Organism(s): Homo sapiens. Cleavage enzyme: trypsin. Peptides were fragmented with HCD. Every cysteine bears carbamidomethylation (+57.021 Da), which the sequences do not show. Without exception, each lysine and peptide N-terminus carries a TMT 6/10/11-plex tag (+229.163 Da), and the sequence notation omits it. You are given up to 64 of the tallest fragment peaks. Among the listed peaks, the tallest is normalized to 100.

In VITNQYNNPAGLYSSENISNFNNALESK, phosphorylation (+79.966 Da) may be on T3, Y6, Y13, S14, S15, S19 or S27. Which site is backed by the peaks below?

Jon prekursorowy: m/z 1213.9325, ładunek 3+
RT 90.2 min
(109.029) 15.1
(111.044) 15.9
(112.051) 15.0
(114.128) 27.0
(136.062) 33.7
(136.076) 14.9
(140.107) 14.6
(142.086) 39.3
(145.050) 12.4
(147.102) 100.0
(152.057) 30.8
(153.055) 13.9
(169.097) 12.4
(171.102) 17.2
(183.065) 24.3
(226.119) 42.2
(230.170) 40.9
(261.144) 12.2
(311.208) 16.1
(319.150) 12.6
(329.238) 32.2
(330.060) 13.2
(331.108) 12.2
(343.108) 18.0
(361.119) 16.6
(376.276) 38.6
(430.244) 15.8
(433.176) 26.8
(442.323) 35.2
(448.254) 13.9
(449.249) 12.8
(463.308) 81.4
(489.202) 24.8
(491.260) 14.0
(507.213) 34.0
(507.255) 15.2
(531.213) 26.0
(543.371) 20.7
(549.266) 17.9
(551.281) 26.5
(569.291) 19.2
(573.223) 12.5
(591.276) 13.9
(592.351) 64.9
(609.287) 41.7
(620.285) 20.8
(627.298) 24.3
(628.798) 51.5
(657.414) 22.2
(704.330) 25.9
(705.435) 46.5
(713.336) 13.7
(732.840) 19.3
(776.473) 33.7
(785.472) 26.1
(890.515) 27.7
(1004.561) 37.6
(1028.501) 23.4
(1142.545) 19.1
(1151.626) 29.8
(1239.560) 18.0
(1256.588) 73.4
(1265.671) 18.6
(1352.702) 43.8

Localized to Y6: VITNQY[+79.9663]NNPAGLYSSENISNFNNALESK. The assignment to Y6 agrees with b3 at 543.371, b4 at 657.414 and b5 at 785.472, while the assignment to T3 does not. There is a fit between b6 at 1028.501, b7 at 1142.545 and b8 at 1256.588 and Y6, and none between b6 at 1028.501, b7 at 1142.545 and b8 at 1256.588 and Y13. Judged by b6 at 1028.501, b7 at 1142.545 and b8 at 1256.588, the fit is to Y6 and not to S14.

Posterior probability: 99%
Assignments: [(136.076, "immonium Y"), (169.097, "internal-PA"), (226.119, "internal-PAG"), (230.170, "intact tag"), (329.238, "b1"), (376.276, "y1"), (442.323, "b2"), (463.308, "y2"), (543.371, "b3"), (592.351, "y3"), (657.414, "b4"), (705.435, "y4"), (776.473, "y5"), (785.472, "b5"), (890.515, "y6"), (1004.561, "y7"), (1028.501, "b6"), (1142.545, "b7"), (1151.626, "y8"), (1239.560, "b8-NH3"), (1256.588, "b8"), (1265.671, "y9"), (1352.702, "y10")]